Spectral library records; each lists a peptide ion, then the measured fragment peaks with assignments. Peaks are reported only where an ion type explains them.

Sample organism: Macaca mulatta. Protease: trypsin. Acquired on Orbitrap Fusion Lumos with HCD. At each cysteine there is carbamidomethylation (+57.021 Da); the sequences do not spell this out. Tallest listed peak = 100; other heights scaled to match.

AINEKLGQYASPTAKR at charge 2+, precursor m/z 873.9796
<pre>
[157.134, 12] = a2
[175.120, 18] = y1
[185.129, 7] = b2
[216.100, 4] = internal NE-CO
[226.083, 6] = internal NE-H2O
[240.135, 11] = internal EK-H2O
[244.094, 18] = internal NE
[258.147, 2] = internal EK
[299.173, 20] = b3
[299.206, 2] = internal KLG
[354.178, 4] = internal NEK-H2O
[372.188, 7] = internal NEK
[374.254, 4] = y3
[400.221, 8] = a4
[411.188, 3] = b4-NH3
[428.216, 16] = b4
[485.276, 5] = internal INEK
[539.284, 4] = b5-NH3
[556.313, 8] = b5
[572.354, 17] = y5
[641.399, 4] = a6
[651.386, 12] = b6-H2O
[652.379, 7] = b6-NH3
[659.387, 17] = y6
[660.382, 15] = y12^2+
[669.396, 24] = b6
[724.900, 8] = y13^2+
[726.416, 6] = b7
[730.422, 22] = y7
[773.402, 3] = y14-NH3^2+
[781.921, 12] = y14^2+
[782.422, 15] = y14^2+ isotope
[838.471, 3] = y15^2+
[854.477, 4] = b8
[864.978, 6] = parent-H2O^2+
[865.470, 16] = parent-NH3^2+
[876.459, 2] = y8-NH3
[893.487, 28] = y8
[1004.516, 5] = y9-NH3
[1021.545, 15] = y9
[1061.542, 8] = y10-NH3
[1078.565, 100] = y10
[1088.572, 4] = b10
[1174.627, 5] = y11-NH3
[1175.612, 4] = b11
[1191.648, 69] = y11
[1319.741, 15] = y12
[1448.797, 5] = y13
[1562.829, 7] = y14
</pre>
P(correct): 99%